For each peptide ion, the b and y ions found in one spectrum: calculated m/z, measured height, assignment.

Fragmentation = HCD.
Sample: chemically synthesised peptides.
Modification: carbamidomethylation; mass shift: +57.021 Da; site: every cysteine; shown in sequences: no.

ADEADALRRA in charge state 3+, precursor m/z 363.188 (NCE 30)
187.0713   150 (b2)
246.1561   40 (y2)
258.1743   140 (y4++)
293.6928   600 (y5++)
316.1139   30 (b3)
351.2063   230 (y6++)
386.7249   430 (y7++)
451.2462   1000 (y8++)
499.7543   80 (b9++)
508.7596   860 (y9++)

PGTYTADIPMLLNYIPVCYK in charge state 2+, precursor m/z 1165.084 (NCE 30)
147.1128   20 (y1)
155.0815   60 (b2)
256.1292   160 (b3)
310.1761   50 (y2)
419.1925   110 (b4)
470.2068   210 (y3)
520.2402   90 (b5)
591.2773   90 (b6)
666.3279   1000 (y5)
706.3043   540 (b7)
779.4120   100 (y6)
819.3883   150 (b8)
942.4753   40 (y7)
1047.4816   10 (b10)
1056.5183   80 (y8)
1160.5657   10 (b11)
1169.6023   40 (y9)
1510.7797   170 (y12)
1550.7560   10 (b14)

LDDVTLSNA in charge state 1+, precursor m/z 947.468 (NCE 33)
204.0979   80 (y2)
229.1183   160 (b2)
291.1299   90 (y3)
344.1452   1000 (b3)
404.2140   30 (y4)
443.2137   120 (b4)
544.2613   380 (b5)
657.3454   90 (b6)
744.3774   40 (b7)